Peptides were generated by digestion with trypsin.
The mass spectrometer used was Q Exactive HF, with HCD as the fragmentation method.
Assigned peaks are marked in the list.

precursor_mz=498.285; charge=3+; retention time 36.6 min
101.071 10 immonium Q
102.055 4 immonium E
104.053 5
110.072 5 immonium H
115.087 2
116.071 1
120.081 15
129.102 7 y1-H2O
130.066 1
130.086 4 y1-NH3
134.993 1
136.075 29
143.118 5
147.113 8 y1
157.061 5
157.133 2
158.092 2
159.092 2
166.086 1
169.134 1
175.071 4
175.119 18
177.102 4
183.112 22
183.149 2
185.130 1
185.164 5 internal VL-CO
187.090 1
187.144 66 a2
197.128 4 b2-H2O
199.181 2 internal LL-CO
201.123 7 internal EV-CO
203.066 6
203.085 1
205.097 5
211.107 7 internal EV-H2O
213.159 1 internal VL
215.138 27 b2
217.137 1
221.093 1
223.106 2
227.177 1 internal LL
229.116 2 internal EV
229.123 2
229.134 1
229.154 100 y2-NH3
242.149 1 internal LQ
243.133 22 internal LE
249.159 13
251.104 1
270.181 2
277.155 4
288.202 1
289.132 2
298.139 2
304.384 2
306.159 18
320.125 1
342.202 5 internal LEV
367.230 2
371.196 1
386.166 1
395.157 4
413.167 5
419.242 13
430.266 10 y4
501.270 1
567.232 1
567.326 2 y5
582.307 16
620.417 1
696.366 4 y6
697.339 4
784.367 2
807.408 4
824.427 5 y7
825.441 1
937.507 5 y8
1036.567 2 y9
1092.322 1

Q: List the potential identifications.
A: TLLEVLQEHPSVK
Chance of being right: 99%
Lower-ranked matches: n/a